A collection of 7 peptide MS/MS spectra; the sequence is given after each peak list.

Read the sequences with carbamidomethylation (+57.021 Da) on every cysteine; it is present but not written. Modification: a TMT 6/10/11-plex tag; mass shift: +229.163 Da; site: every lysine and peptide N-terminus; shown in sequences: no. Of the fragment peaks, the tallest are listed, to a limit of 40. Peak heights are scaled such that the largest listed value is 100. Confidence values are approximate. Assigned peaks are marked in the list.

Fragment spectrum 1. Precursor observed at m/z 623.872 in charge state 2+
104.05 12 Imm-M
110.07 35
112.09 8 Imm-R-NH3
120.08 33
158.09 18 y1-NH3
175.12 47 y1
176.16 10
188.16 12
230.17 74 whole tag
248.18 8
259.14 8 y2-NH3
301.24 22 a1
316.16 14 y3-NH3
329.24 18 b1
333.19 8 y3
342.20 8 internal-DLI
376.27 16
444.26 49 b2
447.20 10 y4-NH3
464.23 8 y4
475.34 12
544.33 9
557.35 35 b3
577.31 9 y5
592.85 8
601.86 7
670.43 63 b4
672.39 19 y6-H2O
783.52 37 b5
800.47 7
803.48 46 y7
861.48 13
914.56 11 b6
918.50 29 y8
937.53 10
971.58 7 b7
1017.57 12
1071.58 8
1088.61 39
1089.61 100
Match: VDLIIMGTR
Conf.: 99%

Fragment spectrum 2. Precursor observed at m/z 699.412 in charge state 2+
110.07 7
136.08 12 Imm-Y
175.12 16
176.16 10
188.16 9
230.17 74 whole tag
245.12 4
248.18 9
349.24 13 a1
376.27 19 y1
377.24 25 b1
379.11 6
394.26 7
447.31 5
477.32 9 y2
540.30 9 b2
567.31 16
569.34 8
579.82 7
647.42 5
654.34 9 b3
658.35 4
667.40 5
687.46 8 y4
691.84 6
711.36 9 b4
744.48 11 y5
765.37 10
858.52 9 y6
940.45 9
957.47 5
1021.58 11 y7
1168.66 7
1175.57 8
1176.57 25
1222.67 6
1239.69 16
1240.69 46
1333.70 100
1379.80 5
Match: FYNGPLTK
Conf.: 99%

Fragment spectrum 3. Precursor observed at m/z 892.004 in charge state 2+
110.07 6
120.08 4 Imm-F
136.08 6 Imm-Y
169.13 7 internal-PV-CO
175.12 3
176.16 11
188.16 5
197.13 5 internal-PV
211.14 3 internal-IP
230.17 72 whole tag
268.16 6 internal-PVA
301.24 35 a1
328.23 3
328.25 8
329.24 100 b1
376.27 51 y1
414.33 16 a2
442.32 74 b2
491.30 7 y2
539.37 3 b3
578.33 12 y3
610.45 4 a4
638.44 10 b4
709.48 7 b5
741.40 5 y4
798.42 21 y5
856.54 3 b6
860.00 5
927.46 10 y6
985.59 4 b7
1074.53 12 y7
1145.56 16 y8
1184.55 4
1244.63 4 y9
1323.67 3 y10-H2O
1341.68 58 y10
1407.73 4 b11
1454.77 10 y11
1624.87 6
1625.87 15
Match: VIPVAFEGYSDK
Conf.: 99%

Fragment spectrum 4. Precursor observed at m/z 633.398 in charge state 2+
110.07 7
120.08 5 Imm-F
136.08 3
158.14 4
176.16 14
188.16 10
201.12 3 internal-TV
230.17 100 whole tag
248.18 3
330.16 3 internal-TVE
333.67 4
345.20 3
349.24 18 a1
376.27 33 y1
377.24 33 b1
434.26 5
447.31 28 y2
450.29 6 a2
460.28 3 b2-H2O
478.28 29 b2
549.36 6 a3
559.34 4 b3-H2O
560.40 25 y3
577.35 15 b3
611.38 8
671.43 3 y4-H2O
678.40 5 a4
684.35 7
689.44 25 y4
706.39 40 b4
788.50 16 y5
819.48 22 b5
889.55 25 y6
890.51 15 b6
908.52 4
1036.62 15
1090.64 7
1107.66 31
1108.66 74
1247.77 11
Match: FTVELAK
Conf.: 99%

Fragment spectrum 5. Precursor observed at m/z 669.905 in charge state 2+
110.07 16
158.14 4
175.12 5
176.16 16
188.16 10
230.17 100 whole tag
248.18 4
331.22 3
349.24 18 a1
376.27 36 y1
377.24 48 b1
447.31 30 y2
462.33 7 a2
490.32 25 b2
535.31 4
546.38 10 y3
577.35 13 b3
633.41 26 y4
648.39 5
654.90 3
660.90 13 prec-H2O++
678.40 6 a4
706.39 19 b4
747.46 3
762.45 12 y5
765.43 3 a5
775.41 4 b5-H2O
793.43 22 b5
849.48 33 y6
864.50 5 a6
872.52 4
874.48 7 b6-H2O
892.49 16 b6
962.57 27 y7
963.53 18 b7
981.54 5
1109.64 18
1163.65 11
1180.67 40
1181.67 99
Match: FLSESVAK
Conf.: 99%

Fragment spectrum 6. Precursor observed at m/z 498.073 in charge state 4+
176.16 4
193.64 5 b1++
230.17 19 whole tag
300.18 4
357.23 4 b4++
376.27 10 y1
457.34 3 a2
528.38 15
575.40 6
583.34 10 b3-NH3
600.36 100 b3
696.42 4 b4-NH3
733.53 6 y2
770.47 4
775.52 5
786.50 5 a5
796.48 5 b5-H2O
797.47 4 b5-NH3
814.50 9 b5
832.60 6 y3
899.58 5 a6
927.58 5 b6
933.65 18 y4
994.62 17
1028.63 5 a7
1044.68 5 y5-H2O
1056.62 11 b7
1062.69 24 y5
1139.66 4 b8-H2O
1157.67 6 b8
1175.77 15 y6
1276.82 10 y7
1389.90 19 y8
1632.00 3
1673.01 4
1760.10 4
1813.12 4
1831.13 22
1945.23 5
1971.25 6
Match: RVDLTLETVKK
Conf.: 99%

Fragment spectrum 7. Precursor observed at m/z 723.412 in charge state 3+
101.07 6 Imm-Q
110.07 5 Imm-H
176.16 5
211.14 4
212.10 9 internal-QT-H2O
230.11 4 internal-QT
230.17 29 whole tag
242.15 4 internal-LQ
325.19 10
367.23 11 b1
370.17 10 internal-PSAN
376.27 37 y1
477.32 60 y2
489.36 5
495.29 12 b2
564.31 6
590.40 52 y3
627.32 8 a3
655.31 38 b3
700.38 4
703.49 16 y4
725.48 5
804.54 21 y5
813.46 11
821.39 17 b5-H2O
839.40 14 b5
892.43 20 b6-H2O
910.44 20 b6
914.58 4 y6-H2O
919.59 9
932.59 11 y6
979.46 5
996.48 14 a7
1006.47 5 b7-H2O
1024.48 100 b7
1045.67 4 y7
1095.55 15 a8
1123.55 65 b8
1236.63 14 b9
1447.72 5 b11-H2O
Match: HQCPSANVLQTLLTK
Conf.: 99%

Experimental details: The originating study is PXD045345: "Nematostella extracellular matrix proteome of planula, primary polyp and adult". The sample was taken from Nematostella vectensis. Proteolysis was carried out with trypsin. What were the spectra measured on? Q Exactive.